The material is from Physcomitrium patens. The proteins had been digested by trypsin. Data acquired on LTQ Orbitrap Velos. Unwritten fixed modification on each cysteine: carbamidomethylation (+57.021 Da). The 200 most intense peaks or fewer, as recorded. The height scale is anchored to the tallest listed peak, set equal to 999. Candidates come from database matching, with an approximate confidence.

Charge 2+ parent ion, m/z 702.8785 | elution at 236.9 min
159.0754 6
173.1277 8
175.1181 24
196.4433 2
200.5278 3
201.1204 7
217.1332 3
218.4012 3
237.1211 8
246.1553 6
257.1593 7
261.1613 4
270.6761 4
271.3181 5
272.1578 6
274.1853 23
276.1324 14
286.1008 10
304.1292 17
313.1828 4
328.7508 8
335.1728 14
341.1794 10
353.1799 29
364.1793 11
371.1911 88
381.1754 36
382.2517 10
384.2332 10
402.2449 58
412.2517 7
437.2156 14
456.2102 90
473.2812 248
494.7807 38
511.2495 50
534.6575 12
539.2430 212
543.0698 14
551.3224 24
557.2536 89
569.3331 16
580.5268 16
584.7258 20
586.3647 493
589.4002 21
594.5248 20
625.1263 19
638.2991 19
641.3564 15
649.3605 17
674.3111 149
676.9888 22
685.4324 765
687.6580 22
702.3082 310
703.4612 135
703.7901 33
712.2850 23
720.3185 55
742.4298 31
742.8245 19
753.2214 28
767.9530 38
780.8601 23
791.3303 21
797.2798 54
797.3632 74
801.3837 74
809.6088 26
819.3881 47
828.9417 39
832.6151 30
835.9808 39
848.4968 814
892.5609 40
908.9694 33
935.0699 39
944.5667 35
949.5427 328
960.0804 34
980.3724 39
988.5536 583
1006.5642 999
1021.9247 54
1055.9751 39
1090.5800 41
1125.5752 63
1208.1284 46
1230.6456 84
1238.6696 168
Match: [Gln->pyro-Glu]-QSSLGTYVLAQVR
Certainty: secure, 99%
Precursor mass error: +1.1 ppm
Matched intensity: 67%
Bond coverage: 10 of 12
Protein: Probable glutamyl endopeptidase, chloroplastic (LOC112276044, A0A2K1IJI3)
Residues: 458-470
Precursor neutral mass: 1403.742 Da
Residues the ladder does not order: Q1-S3
Explained peaks: int(GT) = 159.0754, y1 = 175.1181, y2-NH3 = 257.1593, int(LGT) = 272.1578, y2 = 274.1853, b3 = 286.1008, b4-H2O = 381.1754, y3-H2O = 384.2332, y3 = 402.2449, int(VLAQ) = 412.2517, b5 = 456.2102, y4 = 473.2812, y9-H2O++ = 494.7807, b6-H2O = 539.2430, y10-H2O++ = 551.3224, b6 = 557.2536, y5-NH3 = 569.3331, y5 = 586.3647, y6 = 685.4324, b7 = 720.3185, b8 = 819.3881, y7 = 848.4968, y8 = 949.5427, y9-H2O = 988.5536, y9 = 1006.5642